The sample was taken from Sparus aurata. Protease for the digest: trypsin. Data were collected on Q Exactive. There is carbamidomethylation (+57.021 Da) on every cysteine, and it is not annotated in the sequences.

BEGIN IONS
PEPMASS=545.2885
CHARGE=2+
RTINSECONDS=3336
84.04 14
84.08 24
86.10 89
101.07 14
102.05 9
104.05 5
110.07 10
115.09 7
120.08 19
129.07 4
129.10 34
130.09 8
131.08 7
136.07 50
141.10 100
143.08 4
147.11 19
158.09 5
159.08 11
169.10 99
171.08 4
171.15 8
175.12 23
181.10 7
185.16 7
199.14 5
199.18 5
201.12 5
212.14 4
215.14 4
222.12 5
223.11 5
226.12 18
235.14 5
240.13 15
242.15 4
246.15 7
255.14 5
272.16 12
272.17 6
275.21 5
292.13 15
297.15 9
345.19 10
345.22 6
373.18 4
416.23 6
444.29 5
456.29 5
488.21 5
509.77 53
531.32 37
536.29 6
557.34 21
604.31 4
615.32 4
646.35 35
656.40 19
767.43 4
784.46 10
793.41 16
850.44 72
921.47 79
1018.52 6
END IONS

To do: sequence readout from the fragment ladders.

Precursor neutral mass is 1088.562 Da (m/z 545.2885, charge state 2+).

Stepping through the y ions from the C-terminus, beginning from water plus a proton (19.018):
y1 175.12: +156.10 = R
y2 246.15: +71.03 = A
y3 345.22: +99.07 = V
y4 444.29: +99.07 = V
y5 531.32: +87.03 = S
y6 646.35: +115.03 = D
y7 793.41: +147.06 = F
y8 850.44: +57.03 = G
y9 921.47: +71.03 = A
y10 1018.52: +97.05 = P
Remaining mass between the last y ion and MH+: 71.05 = A

The b ions, taken from the N-terminus, build up from a proton (1.007):
b2 169.10: +168.09 = a mass that would fit A + P
b3 240.13: +71.03 = A
b4 297.15: +57.02 = G

Matched peptide: APAGFDSVVAR. Calculated mass: 1088.561 Da.

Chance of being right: 0.99
Annotation: a_2 (141.10); b_2 (169.10); y_9 (921.47); y_8 (850.44); y_10^2 (509.77); y_5 (531.32); y_6 (646.35); y_1 (175.12); Imm-F (120.08); internal-PAG (226.12); y_7 (793.41); b_3 (240.13); internal-AG-28 (101.07); b_4 (297.15); internal-VV-28 (171.15); y_2 (246.15); y_3 (345.22); y_10 (1018.52); y_1-17 (158.09); b_3-18 (222.12); y_4 (444.29); internal-VV (199.14); internal-PAGFD (488.21); internal-AG (129.07); internal-PAGF (373.18); a_3 (212.14)